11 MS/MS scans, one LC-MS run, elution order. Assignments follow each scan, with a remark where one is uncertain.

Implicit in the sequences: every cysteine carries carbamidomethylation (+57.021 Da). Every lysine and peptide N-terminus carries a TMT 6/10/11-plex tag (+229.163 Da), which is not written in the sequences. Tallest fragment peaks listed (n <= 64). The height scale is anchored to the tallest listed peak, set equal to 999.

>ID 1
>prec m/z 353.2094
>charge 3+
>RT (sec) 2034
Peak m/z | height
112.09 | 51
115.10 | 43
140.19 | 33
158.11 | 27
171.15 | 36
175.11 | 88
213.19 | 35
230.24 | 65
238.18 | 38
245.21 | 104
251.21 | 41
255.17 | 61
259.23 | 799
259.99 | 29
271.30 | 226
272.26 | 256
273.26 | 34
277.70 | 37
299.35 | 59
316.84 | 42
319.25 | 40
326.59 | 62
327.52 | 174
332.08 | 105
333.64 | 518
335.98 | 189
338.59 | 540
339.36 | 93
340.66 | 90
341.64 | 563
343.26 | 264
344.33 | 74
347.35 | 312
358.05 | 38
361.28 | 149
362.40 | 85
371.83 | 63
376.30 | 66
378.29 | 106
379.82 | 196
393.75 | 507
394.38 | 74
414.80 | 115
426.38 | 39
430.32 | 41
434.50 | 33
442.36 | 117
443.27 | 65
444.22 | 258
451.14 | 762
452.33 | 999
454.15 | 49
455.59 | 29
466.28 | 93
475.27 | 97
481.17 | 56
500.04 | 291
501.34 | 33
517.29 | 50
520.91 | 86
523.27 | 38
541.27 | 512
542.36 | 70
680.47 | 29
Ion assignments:
ion	m/z
y1	175.11
y2	272.26
y3	343.26
y4	444.22
y5	541.27
y5++	271.30
b1	361.28
b2	517.29
b2++	259.23
b5++	393.75
b6++	442.36
y1-NH3	158.11
y2-NH3	255.17
p-H2O+++	347.35
y5 iso1	542.36
Sequence: MRPTAPR
Certainty: 95%
Also possible: none close
Mods: only the fixed ones | Monoisotopic mass: 1056.6065 Da | Explained intensity: 36% | Bond coverage: 6 of 6 | Source protein: Ribosome biogenesis regulatory protein (PAPYR_9648, A0ABQ8U7W7)

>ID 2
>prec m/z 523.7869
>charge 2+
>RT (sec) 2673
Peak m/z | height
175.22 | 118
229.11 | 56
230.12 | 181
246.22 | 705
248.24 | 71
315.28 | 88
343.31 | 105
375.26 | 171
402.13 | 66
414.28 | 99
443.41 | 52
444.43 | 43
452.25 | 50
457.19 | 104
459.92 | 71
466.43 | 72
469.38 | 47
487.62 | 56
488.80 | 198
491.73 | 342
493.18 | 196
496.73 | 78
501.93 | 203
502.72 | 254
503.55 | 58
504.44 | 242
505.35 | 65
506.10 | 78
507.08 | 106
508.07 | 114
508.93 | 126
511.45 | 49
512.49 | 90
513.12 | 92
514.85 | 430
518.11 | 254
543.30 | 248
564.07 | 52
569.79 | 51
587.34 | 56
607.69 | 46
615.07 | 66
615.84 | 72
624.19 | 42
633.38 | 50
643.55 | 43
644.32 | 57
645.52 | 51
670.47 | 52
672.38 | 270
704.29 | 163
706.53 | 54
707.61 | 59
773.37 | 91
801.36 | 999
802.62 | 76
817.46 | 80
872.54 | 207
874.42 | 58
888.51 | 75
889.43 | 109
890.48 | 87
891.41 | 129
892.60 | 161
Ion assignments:
ion	m/z
y1	175.22
y2	246.22
y3	375.26
y4	504.44
y5	633.38
y6	704.29
b1	343.31
b2	414.28
b3	543.30
b4	672.38
b5	801.36
b6	872.54
y2-NH3	229.11
a1	315.28
p-H2O++	514.85
y4 iso1	505.35
Sequence: IAEEEAR
Certainty: 90%
Also possible: none close
Mods: only the fixed ones | Monoisotopic mass: 1045.5607 Da | Explained intensity: 47% | Bond coverage: 6 of 6 | Source protein: IC97/Casc1 N-terminal domain-containing protein (PAPYR_5285, A0ABQ8ULF9)

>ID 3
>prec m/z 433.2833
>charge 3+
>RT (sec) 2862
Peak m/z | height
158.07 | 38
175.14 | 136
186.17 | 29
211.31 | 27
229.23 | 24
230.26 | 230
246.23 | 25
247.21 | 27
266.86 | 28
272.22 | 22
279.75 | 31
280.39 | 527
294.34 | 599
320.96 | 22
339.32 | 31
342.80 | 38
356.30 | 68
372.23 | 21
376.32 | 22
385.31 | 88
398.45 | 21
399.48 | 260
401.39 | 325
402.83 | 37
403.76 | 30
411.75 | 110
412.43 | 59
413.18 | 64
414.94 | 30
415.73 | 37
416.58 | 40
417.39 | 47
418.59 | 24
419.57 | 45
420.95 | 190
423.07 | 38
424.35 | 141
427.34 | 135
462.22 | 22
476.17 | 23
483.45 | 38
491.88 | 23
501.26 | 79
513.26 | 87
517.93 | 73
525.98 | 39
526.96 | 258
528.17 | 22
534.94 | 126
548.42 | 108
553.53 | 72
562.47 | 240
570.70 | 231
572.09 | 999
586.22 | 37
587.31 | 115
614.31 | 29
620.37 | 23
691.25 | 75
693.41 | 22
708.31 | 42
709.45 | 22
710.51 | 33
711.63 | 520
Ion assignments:
ion	m/z
y1	175.14
y2	246.23
y5	501.26
y6	614.31
y7	711.63
b1	587.31
b1++	294.34
b3++	399.48
b6++	526.96
b7++	562.47
p-H2O+++	427.34
Sequence: KPLAPSAR
Certainty: 85%
Also possible: none close
Mods: only the fixed ones | Monoisotopic mass: 1296.8284 Da | Explained intensity: 34% | Bond coverage: 5 of 7 | Source protein: Phosphate transport (Pho88) (PAPYR_6859, A0ABQ8UEA4)

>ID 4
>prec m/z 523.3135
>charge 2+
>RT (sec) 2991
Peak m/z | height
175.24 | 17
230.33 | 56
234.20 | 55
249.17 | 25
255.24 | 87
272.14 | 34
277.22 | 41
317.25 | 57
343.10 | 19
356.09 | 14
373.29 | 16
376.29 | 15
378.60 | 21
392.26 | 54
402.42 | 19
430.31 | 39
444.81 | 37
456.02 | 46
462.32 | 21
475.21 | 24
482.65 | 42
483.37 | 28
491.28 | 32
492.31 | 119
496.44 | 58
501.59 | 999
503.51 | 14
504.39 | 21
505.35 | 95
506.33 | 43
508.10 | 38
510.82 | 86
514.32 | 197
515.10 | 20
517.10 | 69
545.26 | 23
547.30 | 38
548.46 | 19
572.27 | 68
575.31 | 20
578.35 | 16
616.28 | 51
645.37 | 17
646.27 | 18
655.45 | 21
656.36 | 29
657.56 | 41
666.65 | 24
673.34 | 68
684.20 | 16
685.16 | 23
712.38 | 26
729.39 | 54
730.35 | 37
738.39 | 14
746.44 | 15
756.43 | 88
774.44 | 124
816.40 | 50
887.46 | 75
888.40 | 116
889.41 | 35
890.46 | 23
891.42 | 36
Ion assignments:
ion	m/z
y2	272.14
y5	545.26
y6	616.28
y7	729.39
b1	317.25
b2	430.31
b4	572.27
b5	673.34
b6	774.44
y2-NH3	255.24
y7-NH3	712.38
b3-H2O	483.37
b5-H2O	655.45
b6-H2O	756.43
p-H2O++	514.32
Sequence: SLAATTPR
Certainty: 95%
Also possible: none close
Mods: only the fixed ones | Monoisotopic mass: 1044.6130 Da | Explained intensity: 26% | Bond coverage: 6 of 7 | Source protein: Uncharacterized protein (PAPYR_3680, A0ABQ8UPR7)

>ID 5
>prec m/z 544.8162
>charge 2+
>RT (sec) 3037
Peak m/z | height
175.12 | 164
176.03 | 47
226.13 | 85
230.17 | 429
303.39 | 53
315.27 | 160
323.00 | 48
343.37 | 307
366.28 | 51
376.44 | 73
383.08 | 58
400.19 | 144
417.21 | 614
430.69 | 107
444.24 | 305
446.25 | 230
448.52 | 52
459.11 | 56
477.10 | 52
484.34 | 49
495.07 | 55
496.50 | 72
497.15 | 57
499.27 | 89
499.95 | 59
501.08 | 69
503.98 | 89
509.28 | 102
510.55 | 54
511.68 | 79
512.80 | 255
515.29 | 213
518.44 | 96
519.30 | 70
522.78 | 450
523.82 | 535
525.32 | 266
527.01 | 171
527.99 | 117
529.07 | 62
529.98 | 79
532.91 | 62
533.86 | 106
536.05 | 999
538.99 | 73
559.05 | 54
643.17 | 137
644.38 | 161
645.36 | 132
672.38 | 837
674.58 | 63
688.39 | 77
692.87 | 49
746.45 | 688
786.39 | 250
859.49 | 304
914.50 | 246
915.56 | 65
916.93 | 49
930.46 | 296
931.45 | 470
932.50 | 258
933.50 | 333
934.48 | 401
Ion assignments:
ion	m/z
y1	175.12
y3	417.21
y5	645.36
y6	746.45
b1	343.37
b2	444.24
b4	672.38
b5	786.39
b6	914.50
y3-NH3	400.19
b3-H2O	525.32
a1	315.27
a3	515.29
a4	644.38
p-H2O++	536.05
b6 iso1	915.56
Sequence: LTVENQR
Certainty: 65%
Also possible: none close

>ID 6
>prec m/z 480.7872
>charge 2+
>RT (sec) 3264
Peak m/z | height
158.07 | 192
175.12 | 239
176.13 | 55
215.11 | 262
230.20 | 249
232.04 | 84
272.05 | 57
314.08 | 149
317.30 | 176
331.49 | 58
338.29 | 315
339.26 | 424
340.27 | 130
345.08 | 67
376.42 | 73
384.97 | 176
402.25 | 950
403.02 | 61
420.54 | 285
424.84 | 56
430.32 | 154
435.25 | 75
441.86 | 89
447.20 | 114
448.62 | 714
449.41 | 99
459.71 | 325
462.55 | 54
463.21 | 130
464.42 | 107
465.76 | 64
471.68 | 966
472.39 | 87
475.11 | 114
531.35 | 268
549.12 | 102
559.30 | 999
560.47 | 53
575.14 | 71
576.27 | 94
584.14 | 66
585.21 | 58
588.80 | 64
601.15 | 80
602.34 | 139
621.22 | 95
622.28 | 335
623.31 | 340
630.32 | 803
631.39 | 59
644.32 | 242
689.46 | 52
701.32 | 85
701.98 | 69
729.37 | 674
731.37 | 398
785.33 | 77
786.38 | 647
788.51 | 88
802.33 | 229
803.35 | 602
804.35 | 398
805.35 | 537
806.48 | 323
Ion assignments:
ion	m/z
y1	175.12
y2	232.04
y4	402.25
y6	644.32
b1	317.30
b2	430.32
b3	559.30
b4	630.32
b5	729.37
b6	786.38
y1-NH3	158.07
y2-NH3	215.11
a4	602.34
y5 or a3	531.35
p-H2O++	471.68
b3 iso1	560.47
b4 iso1	631.39
Sequence: SIEAVGR
Certainty: 55%
Also possible: SLEAVGR (prob. 35%)
The I/L forms fit the peaks equally well.

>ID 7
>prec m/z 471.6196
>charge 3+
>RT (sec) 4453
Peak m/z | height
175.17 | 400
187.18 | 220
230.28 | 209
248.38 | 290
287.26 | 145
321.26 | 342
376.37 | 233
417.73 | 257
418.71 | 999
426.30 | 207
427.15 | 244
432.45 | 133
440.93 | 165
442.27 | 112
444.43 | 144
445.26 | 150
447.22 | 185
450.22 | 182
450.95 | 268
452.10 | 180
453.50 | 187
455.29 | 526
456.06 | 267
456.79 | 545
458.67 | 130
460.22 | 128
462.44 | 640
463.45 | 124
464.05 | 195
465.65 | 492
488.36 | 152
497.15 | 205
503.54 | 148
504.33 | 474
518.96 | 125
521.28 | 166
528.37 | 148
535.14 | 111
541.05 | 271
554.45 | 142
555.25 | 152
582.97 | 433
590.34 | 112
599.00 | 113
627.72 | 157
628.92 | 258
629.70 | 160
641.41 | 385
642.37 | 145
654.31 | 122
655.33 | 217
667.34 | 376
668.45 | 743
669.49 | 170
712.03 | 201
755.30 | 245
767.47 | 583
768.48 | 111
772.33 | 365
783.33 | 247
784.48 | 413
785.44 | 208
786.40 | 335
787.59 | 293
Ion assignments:
ion	m/z
y1	376.37
y2	447.22
y3	504.33
y5	772.33
b3	528.37
b6++	455.29
y4++ or b4++	321.26
y4 or b4	641.41
p-H2O+++	465.65
Sequence: INAIMHGAK
Certainty: 55%
Also possible: none close

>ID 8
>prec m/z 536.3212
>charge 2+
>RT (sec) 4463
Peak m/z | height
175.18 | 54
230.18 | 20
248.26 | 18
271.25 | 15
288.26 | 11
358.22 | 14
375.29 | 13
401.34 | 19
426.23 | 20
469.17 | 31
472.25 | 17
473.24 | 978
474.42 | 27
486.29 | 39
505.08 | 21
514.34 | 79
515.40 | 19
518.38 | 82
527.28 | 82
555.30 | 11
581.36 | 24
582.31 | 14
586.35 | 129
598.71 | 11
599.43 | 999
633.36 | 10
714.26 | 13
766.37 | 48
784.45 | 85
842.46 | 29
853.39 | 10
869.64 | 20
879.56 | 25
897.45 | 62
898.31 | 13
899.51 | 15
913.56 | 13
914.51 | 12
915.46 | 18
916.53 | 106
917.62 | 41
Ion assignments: none
Sequence: none found

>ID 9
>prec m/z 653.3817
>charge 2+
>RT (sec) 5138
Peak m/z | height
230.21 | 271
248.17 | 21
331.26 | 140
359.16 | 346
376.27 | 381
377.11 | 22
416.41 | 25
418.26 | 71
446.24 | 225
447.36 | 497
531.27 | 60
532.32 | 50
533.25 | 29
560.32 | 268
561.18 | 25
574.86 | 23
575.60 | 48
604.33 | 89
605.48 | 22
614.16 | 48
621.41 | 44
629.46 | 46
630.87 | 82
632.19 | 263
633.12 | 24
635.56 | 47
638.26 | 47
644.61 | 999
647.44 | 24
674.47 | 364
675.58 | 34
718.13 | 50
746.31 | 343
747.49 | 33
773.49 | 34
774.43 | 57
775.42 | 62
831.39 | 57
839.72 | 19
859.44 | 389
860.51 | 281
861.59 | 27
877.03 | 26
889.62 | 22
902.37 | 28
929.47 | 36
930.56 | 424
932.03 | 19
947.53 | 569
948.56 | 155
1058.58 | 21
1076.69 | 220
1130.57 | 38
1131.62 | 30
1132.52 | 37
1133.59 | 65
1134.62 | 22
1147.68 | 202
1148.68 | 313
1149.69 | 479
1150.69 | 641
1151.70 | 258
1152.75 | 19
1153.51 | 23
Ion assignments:
ion	m/z
y1	376.27
y2	447.36
y3	560.32
y4	674.47
y5	860.51
y6	947.53
b1	359.16
b2	446.24
b3	632.19
b4	746.31
b5	859.44
b6	930.56
y6-H2O	929.47
a1	331.26
a2	418.26
a3	604.33
p-H2O++	644.61
y1 iso1	377.11
y3 iso1	561.18
b3 iso1	633.12
y4 iso1	675.58
b4 iso1	747.49
y5 iso1	861.59
y6 iso1	948.56
Sequence: ESWNLAK
Certainty: 95%
Also possible: none close
Mods: only the fixed ones | Monoisotopic mass: 1304.7494 Da | Explained intensity: 62% | Bond coverage: 6 of 6 | Source protein: Sec16 Sec23-binding domain-containing protein (PAPYR_5208, A0ABQ8ULS4)

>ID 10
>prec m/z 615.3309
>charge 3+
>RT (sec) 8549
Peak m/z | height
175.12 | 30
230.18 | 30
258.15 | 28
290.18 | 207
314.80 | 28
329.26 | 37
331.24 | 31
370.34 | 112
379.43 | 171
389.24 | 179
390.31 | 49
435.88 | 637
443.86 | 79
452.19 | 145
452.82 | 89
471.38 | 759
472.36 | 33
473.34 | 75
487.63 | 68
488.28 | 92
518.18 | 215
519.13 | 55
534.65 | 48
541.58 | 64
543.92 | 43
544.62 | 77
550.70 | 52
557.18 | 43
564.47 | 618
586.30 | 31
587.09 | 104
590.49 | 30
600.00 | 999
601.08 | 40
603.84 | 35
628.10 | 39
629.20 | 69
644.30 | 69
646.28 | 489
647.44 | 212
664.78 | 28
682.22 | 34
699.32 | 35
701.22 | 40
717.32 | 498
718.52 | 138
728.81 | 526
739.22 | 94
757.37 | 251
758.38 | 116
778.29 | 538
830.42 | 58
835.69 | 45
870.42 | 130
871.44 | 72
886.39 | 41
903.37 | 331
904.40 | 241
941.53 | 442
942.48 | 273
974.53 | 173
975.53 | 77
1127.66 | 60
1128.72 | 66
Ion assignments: none
Sequence: no peptide assigned

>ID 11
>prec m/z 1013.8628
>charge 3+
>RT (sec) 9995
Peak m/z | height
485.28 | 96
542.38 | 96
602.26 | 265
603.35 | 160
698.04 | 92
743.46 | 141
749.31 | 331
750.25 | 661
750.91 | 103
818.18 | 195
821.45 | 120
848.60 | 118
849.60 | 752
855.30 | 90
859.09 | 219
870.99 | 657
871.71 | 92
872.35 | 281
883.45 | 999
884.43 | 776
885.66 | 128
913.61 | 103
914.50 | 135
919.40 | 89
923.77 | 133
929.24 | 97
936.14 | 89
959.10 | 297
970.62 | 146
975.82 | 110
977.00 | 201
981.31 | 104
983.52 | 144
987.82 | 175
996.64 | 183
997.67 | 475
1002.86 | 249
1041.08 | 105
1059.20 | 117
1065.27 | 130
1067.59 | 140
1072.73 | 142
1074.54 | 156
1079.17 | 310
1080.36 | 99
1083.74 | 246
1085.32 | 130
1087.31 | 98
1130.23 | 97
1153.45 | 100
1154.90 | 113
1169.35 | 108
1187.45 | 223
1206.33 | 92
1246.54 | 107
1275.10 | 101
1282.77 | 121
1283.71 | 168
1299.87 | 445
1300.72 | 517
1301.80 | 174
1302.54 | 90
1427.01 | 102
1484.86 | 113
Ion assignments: none
Sequence: none found

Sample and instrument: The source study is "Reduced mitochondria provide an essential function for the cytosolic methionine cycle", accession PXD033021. This sample is of Paratrimastix pyriformis origin. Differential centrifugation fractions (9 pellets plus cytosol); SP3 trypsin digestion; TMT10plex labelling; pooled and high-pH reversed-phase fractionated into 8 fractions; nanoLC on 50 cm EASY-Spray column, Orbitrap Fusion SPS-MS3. Sample conditions: material: cells; tmt channels: differential centrifugation subcellular fractions (LOPIT). enzyme=trypsin. Instrument used: Orbitrap Fusion. Fragmentation used: CID. MS2 resolution: low (0.5 m/z tolerance).